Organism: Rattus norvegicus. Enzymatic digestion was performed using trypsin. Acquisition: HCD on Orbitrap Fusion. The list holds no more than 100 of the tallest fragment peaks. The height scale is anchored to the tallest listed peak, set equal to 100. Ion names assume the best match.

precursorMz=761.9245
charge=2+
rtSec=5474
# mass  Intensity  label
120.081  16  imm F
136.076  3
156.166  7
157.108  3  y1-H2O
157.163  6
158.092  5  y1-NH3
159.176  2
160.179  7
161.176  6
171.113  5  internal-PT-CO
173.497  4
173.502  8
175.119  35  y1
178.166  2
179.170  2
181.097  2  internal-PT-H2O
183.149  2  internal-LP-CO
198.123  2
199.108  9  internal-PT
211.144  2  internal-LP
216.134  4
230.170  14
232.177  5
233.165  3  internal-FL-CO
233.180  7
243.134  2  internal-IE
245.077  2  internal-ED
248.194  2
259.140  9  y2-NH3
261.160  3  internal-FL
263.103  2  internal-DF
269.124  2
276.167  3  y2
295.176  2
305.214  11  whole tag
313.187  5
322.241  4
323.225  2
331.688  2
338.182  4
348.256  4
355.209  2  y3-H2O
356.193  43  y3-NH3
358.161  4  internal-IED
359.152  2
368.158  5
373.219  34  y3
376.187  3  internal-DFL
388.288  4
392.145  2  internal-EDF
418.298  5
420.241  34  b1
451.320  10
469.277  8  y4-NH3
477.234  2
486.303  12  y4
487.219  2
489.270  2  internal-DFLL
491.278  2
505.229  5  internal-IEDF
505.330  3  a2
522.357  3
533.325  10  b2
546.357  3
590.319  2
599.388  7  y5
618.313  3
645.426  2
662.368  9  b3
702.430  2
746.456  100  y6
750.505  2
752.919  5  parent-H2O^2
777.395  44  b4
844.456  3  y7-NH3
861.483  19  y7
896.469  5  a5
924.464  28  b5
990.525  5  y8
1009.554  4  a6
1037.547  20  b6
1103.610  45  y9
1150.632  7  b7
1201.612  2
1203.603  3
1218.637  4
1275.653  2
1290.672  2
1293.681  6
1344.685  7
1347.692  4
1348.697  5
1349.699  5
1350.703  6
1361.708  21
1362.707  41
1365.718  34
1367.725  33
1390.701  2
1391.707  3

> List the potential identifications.
1) (+304.21)-DIEDFLLPTR - 99%